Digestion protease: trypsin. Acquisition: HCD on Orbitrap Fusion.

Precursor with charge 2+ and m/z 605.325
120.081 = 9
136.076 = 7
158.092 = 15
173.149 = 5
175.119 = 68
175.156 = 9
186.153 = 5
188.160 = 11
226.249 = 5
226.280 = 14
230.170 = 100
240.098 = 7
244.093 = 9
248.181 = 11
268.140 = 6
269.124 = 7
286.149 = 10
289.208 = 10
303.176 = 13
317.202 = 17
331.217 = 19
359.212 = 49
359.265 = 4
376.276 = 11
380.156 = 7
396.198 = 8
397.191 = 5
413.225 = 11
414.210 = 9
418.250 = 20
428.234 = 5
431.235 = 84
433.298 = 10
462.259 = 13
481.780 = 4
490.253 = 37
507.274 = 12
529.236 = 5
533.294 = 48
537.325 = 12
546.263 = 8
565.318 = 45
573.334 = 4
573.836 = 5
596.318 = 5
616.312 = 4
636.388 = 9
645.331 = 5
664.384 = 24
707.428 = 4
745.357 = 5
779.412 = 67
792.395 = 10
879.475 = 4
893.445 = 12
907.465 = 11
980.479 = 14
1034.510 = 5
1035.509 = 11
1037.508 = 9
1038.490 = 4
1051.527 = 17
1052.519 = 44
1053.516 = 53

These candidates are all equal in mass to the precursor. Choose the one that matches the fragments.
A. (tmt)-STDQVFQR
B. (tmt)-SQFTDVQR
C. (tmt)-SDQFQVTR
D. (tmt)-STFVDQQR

D: (tmt)-STFVDQQR. In terms of matched b and y ions, the counts are 7 for A, 5 for B, 3 for C and 13 for D.

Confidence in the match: almost certain, 99%
Peak labels: 230.170 is tag ion, 431.235 is y3+, 175.119 is y1+, 779.412 is b5+, 565.318 is b3+, 664.384 is b4+, 418.250 is b2+, 317.202 is b1+, 158.092 is y1-NH3+, 303.176 is y2+, 537.325 is a3+, 893.445 is y7+, 907.465 is b6+, 413.225 is y3-H2O+, 289.208 is a1+, 286.149 is y2-NH3+, 792.395 is y6+, 244.093 is internal DQ, 636.388 is a4+, 414.210 is y3-NH3+, 120.081 is Imm-F, 546.263 is y4+, 645.331 is y5+, 596.318 is precursor-H2O++, 529.236 is y4-NH3+, 879.475 is a6+